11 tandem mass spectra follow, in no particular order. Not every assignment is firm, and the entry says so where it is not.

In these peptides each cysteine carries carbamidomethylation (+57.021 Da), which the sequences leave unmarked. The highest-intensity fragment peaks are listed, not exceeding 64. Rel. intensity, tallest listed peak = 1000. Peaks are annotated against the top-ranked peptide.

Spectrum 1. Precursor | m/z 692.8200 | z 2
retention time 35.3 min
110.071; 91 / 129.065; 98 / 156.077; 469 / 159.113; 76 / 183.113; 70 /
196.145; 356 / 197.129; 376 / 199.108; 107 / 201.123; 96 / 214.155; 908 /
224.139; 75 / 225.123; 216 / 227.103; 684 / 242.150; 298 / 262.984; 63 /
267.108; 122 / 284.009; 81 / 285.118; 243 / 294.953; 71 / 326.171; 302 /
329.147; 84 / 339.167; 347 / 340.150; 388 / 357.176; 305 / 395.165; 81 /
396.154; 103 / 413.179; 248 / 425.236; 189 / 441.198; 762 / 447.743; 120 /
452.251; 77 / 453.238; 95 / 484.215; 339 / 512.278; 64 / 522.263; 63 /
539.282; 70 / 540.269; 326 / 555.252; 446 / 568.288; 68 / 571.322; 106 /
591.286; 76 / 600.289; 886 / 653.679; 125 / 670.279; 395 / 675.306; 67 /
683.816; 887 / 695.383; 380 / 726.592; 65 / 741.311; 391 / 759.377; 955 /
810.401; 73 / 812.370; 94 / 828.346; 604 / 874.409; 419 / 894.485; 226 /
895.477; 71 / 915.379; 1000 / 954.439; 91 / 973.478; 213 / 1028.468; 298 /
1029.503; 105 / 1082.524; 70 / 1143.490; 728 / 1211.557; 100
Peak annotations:
156.077	y(1)
285.118	y(2)
413.179	y(3)
484.215	y(4)
555.252	y(5)
670.279	y(6)
741.311	y(7)
828.346	y(8)
915.379	y(9)
1028.468	y(10)
1143.490	y(11)
242.150	b(2)
357.176	b(3)
267.108	y(2)-H2O
395.165	y(3)-H2O
396.154	y(3)-NH3
224.139	b(2)-H2O
225.123	b(2)-NH3
339.167	b(3)-H2O
340.150	b(3)-NH3
452.251	b(4)-H2O
453.238	b(4)-NH3
539.282	b(5)-H2O
540.269	b(5)-NH3
812.370	b(8)-H2O
1211.557	b(12)-H2O
214.155	a(2)
683.816	prec-H2O²⁺
183.113	int(LS-H2O)
201.123	int(LS)
329.147	int(AQE)
110.071	imm(H)
Proposed sequence: QIDLSSADAAQEH 99%
PTMs: none
Bond coverage: 11 of 12

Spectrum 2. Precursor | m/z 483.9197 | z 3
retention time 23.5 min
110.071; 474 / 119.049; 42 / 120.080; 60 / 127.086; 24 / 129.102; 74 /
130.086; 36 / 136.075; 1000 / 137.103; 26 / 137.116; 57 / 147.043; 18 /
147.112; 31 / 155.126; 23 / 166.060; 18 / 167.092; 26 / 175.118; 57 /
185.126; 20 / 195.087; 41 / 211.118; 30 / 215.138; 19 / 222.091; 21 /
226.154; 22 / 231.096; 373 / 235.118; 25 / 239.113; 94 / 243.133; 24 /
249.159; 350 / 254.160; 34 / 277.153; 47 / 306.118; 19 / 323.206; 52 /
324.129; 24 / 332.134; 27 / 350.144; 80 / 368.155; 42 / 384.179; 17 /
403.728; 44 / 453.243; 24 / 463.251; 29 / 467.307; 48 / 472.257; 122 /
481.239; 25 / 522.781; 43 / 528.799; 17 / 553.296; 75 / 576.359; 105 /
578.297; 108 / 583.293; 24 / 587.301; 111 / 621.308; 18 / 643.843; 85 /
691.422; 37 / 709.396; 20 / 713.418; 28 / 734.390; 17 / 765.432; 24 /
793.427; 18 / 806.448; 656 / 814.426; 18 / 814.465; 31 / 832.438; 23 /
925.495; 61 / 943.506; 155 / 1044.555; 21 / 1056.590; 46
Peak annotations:
231.096	y(2)
553.296	y(5)
709.396	y(6)
806.448	y(7)
403.728	y(7)²⁺
943.506	y(8)
472.257	y(8)²⁺
1044.555	y(9)
522.781	y(9)²⁺
587.301	y(10)²⁺
643.843	y(11)²⁺
277.153	b(2)
925.495	y(8)-H2O
463.251	y(8)-H2O²⁺
578.297	y(10)-H2O²⁺
249.159	a(2)
211.118	int(TH-CO)
215.138	int(LE-CO)
226.154	int(PK)
235.118	int(HP)
239.113	int(TH)
243.133	int(LE)
254.160	int(PR)
323.206	int(PPK)
350.144	int(ETH-H2O)
368.155	int(ETH)
481.239	int(LETH)
576.359	int(PRPPK)
110.071	imm(H)
136.075	imm(Y)
Proposed sequence: YLETHPRPPKPD 99%
PTMs: none
Bond coverage: 8 of 11

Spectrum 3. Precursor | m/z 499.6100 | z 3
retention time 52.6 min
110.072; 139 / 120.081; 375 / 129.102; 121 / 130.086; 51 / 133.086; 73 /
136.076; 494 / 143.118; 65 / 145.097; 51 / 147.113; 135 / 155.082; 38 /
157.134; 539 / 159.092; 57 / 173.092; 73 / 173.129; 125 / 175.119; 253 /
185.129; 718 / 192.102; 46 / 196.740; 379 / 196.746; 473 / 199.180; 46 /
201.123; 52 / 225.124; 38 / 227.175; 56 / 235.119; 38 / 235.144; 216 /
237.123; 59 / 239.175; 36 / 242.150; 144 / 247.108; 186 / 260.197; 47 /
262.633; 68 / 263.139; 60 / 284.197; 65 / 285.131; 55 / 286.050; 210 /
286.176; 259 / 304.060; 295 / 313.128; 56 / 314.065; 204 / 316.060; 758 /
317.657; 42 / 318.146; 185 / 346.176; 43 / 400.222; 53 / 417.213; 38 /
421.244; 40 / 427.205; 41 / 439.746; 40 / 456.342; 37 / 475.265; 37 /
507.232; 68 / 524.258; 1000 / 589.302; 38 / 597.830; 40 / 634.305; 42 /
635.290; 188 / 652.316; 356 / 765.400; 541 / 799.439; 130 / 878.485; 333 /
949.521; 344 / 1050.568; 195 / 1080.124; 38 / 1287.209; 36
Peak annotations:
175.119	y(1)
427.205	y(3)
524.258	y(4)
262.633	y(4)²⁺
652.316	y(5)
765.400	y(6)
878.485	y(7)
439.746	y(7)²⁺
949.521	y(8)
475.265	y(8)²⁺
1050.568	y(9)
185.129	b(2)
284.197	b(3)
507.232	y(4)-NH3
634.305	y(5)-H2O
635.290	y(5)-NH3
317.657	y(5)-H2O²⁺
318.146	y(5)-NH3²⁺
157.134	a(2)
145.097	int(TA-CO)
155.082	int(TA-H2O)
173.092	int(TA)
199.180	int(LL-CO)
227.175	int(LL)
235.119	int(PH)
235.144	int(VY-CO)
242.150	int(LQ)
263.139	int(VY)
286.176	int(TAL)
110.072	imm(H)
136.076	imm(Y)
Proposed sequence: LAVYTALLQPHDR 90%
PTMs: none
Bond coverage: 10 of 12

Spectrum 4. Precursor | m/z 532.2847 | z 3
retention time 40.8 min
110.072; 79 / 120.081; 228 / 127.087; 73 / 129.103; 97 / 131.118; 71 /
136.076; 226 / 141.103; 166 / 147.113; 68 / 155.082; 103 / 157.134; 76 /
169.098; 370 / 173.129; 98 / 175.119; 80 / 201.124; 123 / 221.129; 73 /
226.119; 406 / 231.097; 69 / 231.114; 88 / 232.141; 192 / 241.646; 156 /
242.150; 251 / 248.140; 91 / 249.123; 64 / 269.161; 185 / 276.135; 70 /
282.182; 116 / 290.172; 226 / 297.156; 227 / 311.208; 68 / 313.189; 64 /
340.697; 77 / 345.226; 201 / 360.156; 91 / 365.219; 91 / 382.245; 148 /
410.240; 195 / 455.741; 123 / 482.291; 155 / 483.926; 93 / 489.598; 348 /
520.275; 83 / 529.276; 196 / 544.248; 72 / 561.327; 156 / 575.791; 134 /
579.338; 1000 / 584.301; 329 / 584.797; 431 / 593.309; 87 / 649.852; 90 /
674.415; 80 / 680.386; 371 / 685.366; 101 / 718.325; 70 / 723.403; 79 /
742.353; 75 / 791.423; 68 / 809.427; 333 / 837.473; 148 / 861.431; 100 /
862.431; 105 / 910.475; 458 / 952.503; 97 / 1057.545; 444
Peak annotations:
175.119	y(1)
232.141	y(2)
345.226	y(3)
241.646	y(4)²⁺
579.338	y(5)
290.172	y(5)²⁺
680.386	y(6)
340.697	y(6)²⁺
809.427	y(7)
910.475	y(8)
455.741	y(8)²⁺
1057.545	y(9)
529.276	y(9)²⁺
593.309	y(10)²⁺
649.852	y(11)²⁺
489.598	y(13)³⁺
226.119	b(3)
297.156	b(4)
410.240	b(5)
685.366	b(7)
791.423	y(7)-H2O
520.275	y(9)-H2O²⁺
584.301	y(10)-H2O²⁺
584.797	y(10)-NH3²⁺
269.161	a(4)
382.245	a(5)
127.087	int(GP-CO)
141.103	int(PA-CO)
155.082	int(GP)
169.098	int(PA)
221.129	int(FT-CO)
231.097	int(TE)
231.114	int(FT-H2O)
242.150	int(LQ)
248.140	int(QF-CO)
249.123	int(FT)
276.135	int(QF)
282.182	int(PAL)
313.189	int(ALQ)
110.072	imm(H)
120.081	imm(F)
Proposed sequence: AGPALQFTETPHLGR 99%
PTMs: none
Bond coverage: 13 of 14

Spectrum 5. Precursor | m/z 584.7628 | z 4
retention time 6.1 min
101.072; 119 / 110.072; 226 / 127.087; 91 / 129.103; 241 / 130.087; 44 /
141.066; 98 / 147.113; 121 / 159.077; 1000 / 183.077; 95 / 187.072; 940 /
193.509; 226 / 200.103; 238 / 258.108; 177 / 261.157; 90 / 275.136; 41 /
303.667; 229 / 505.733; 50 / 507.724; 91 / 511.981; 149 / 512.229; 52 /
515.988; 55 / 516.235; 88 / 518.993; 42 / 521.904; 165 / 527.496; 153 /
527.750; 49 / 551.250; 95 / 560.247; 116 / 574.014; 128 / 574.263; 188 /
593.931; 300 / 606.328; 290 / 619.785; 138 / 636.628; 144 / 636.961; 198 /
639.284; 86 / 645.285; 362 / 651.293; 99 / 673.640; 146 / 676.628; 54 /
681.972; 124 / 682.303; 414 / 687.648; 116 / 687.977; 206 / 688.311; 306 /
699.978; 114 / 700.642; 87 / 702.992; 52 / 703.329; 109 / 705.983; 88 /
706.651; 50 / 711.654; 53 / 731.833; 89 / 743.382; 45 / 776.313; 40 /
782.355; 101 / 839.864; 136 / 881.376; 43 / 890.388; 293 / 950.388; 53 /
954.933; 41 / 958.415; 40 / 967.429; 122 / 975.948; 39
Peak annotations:
147.113	y(1)
261.157	y(2)
606.328	y(5)
303.667	y(5)²⁺
743.382	y(6)
551.250	y(9)²⁺
619.785	y(10)²⁺
688.311	y(11)²⁺
731.833	y(12)²⁺
782.355	y(13)²⁺
521.904	y(13)³⁺
839.864	y(14)²⁺
560.247	y(14)³⁺
890.388	y(15)²⁺
593.931	y(15)³⁺
975.948	y(16)²⁺
187.072	b(2)
258.108	b(3)
129.103	y(1)-H2O
130.087	y(1)-NH3
881.376	y(15)-H2O²⁺
967.429	y(16)-NH3²⁺
159.077	a(2)
200.103	int(AQ)
101.072	imm(Q)
110.072	imm(H)
Proposed sequence: DAAQK(carb)TDTSHHDQDHPTFNK 55%; (carb)-DAAQKTDTSHHDQDHPTFNK 45%
Too few site-determining ions to place the modification firmly.

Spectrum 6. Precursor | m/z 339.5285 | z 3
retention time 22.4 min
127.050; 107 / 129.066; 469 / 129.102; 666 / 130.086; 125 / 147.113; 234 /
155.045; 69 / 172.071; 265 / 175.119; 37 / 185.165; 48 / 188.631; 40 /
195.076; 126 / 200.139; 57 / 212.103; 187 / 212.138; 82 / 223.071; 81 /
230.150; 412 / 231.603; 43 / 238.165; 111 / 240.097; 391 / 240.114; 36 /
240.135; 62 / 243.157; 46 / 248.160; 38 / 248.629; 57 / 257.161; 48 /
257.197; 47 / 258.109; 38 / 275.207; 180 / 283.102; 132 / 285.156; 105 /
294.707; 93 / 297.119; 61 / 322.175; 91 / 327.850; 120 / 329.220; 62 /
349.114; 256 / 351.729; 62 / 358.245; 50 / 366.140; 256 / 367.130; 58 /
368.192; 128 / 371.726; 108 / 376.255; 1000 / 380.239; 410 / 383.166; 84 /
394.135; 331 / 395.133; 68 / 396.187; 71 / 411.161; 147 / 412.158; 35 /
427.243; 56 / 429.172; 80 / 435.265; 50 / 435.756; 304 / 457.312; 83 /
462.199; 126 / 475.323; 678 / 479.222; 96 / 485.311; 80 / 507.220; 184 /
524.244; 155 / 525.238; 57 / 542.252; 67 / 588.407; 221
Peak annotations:
147.113	y(1)
275.207	y(2)
376.255	y(3)
188.631	y(3)²⁺
475.323	y(4)
238.165	y(4)²⁺
588.407	y(5)
294.707	y(5)²⁺
351.729	y(6)²⁺
380.239	y(7)²⁺
258.109	b(2)
429.172	b(4)
542.252	b(5)
129.102	y(1)-H2O
130.086	y(1)-NH3
257.197	y(2)-H2O
358.245	y(3)-H2O
457.312	y(4)-H2O
371.726	y(7)-NH3²⁺
435.265	y(8)-H2O²⁺
435.756	y(8)-NH3²⁺
240.097	b(2)-H2O
297.119	b(3)-H2O
411.161	b(4)-H2O
524.244	b(5)-H2O
172.071	int(GN)
212.138	int(TK-H2O)
230.150	int(TK)
285.156	int(GNI)
329.220	int(VTK)
Proposed sequence: EQGNIVTKK 99%
PTMs: none
Bond coverage: 7 of 8

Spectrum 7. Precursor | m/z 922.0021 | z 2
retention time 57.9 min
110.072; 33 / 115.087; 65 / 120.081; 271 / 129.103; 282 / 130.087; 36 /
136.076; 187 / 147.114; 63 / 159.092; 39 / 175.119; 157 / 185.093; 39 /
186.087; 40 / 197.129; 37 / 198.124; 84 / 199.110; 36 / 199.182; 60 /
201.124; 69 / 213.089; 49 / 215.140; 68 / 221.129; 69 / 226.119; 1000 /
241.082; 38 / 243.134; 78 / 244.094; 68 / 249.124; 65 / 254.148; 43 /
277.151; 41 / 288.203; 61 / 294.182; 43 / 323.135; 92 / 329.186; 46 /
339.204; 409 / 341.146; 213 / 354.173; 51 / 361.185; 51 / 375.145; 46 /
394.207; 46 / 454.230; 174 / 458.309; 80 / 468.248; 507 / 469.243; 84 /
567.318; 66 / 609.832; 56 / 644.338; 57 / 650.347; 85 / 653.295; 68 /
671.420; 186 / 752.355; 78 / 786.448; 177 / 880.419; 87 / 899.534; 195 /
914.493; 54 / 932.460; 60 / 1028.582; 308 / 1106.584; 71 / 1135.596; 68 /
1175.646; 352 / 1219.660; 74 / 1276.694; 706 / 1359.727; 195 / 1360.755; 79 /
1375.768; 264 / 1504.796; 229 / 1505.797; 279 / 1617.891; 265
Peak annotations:
175.119	y(1)
288.203	y(2)
458.309	y(4)
671.420	y(6)
786.448	y(7)
899.534	y(8)
1028.582	y(9)
1175.646	y(10)
1276.694	y(11)
1375.768	y(12)
1504.796	y(13)
1617.891	y(14)
226.119	b(2)
339.204	b(3)
468.248	b(4)
567.318	b(5)
650.347	b(6)-H2O
198.124	a(2)
201.124	int(VT)
215.140	int(IE-CO)
221.129	int(TF-CO)
243.134	int(IE)
249.124	int(TF)
120.081	imm(F)
1505.797	y(13) 13C
Proposed sequence: PQIEVTFEIDVNGILR 99%
PTMs: none
Bond coverage: 12 of 15

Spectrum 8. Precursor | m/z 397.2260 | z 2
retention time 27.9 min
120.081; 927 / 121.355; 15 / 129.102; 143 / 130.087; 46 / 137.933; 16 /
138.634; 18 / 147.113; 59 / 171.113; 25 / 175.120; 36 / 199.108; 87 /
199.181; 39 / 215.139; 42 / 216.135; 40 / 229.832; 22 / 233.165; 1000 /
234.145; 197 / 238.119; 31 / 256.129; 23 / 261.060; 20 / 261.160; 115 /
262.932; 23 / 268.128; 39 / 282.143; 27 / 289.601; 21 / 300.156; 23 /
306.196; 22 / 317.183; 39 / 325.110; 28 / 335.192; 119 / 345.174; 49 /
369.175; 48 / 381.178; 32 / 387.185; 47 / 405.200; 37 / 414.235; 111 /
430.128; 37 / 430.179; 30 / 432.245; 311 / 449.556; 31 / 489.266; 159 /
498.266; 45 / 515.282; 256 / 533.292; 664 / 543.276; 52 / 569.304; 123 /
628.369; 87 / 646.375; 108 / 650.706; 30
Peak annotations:
147.113	y(1)
234.145	y(2)
335.192	y(3)
432.245	y(4)
533.292	y(5)
646.375	y(6)
261.160	b(2)
129.102	y(1)-H2O
130.087	y(1)-NH3
216.135	y(2)-H2O
317.183	y(3)-H2O
414.235	y(4)-H2O
515.282	y(5)-H2O
628.369	y(6)-H2O
233.165	a(2)
171.113	int(TP-CO)
199.108	int(TP)
215.139	int(IT)
282.143	int(TPT-H2O)
300.156	int(TPT)
387.185	int(TPTS)
120.081	imm(F)
Proposed sequence: FITPTSK 99%
PTMs: none
Bond coverage: 6 of 6

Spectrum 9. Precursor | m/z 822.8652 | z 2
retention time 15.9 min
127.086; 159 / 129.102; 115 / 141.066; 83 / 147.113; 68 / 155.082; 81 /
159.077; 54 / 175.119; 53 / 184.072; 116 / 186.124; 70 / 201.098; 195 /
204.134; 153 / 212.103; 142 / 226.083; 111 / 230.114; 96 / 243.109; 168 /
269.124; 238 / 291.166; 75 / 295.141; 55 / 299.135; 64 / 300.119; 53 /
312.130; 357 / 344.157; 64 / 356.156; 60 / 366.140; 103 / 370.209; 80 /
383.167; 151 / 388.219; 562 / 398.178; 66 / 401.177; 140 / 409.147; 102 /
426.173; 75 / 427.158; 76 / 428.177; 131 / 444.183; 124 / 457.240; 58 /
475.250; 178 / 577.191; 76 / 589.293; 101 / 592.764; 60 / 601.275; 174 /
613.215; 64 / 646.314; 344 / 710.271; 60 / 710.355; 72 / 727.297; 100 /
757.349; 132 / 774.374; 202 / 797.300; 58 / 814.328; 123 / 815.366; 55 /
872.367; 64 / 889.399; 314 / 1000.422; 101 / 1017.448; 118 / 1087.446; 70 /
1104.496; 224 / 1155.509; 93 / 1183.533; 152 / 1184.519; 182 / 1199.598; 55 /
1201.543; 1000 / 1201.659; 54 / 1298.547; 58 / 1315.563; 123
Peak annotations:
147.113	y(1)
204.134	y(2)
291.166	y(3)
388.219	y(4)
475.250	y(5)
589.293	y(6)
646.314	y(7)
774.374	y(8)
889.399	y(9)
1104.496	y(11)
1201.543	y(12)
601.275	y(12)²⁺
444.183	b(4)
129.102	y(1)-H2O
186.124	y(2)-H2O
370.209	y(4)-H2O
457.240	y(5)-H2O
757.349	y(8)-NH3
872.367	y(9)-NH3
1183.533	y(12)-H2O
1184.519	y(12)-NH3
592.764	y(12)-NH3²⁺
1298.547	y(13)-NH3
184.072	b(2)-H2O
312.130	b(3)-H2O
426.173	b(4)-H2O
427.158	b(4)-NH3
212.103	int(NP)
230.114	int(TQ)
243.109	int(QN)
299.135	int(NPS)
344.157	int(TQN)
356.156	int(GNSP)
428.177	int(PSQD)
Proposed sequence: (carb)-GTQNPSQDQGNSPSGK 99%
PTMs: carbamylation on the N-terminus
Bond coverage: 11 of 15

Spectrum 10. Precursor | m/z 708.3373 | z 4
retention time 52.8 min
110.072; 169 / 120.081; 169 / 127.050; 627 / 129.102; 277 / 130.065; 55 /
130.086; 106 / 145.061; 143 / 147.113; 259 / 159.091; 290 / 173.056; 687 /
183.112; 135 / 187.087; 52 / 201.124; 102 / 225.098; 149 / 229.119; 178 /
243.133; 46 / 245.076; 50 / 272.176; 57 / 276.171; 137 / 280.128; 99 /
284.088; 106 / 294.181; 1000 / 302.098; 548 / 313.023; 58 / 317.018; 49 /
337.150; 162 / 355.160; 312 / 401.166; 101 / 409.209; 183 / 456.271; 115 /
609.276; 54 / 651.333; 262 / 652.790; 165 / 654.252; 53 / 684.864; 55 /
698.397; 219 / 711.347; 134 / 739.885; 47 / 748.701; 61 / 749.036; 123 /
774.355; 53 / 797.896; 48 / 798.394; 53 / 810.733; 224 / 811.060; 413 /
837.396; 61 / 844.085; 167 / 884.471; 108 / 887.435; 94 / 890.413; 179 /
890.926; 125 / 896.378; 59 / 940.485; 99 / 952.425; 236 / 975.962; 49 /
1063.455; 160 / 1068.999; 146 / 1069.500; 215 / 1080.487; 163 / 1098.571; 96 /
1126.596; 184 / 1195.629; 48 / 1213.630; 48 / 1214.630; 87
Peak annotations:
147.113	y(1)
294.181	y(2)
409.209	y(3)
651.333	y(5)
837.396	y(7)
952.425	y(8)
1080.487	y(9)
609.276	y(10)²⁺
652.790	y(11)²⁺
1098.571	b(9)
129.102	y(1)-H2O
130.086	y(1)-NH3
276.171	y(2)-H2O
1063.455	y(9)-NH3
798.394	b(13)-H2O²⁺
302.098	int(DAD)
110.072	imm(H)
120.081	imm(F)
159.091	imm(W)
Proposed sequence: (ac)-EKAVEEKIEWLESHQDADIEDFK 85%; none of these 15%
PTMs: acetylation on the N-terminus
Bond coverage: 10 of 22

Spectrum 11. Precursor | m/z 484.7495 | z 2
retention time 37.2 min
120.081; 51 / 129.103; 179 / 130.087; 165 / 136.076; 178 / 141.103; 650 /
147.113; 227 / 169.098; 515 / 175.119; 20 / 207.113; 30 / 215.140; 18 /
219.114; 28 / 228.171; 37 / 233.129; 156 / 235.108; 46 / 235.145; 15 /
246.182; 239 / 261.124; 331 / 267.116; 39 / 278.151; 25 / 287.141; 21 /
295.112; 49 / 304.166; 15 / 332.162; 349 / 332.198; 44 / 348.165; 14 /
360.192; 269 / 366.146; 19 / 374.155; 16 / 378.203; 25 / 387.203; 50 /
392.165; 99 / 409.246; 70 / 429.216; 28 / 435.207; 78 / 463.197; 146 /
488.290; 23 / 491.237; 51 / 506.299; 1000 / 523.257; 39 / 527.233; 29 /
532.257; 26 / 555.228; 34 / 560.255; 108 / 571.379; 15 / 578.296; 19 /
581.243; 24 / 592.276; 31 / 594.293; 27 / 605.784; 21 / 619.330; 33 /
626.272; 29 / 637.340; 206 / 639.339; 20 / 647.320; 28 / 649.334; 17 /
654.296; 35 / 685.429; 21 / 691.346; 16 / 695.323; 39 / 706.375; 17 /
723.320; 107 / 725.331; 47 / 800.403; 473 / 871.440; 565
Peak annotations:
147.113	y(1)
246.182	y(2)
409.246	y(3)
506.299	y(4)
637.340	y(5)
800.403	y(6)
871.440	y(7)
169.098	b(2)
332.162	b(3)
560.255	b(5)
723.320	b(6)
129.103	y(1)-H2O
130.087	y(1)-NH3
228.171	y(2)-H2O
488.290	y(4)-H2O
141.103	a(2)
304.166	a(3)
532.257	a(5)
695.323	a(6)
207.113	int(AY-CO)
233.129	int(PY-CO)
235.108	int(AY)
261.124	int(PY)
267.116	int(YM-CO)
295.112	int(YM)
360.192	int(PYV)
392.165	int(YMP)
491.237	int(MPYV)
555.228	int(YMPY)
136.076	imm(Y)
Proposed sequence: PAYMPYVK 99%
PTMs: none
Bond coverage: 7 of 7

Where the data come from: Sample: Homo sapiens. Spectra were acquired by HCD fragmentation.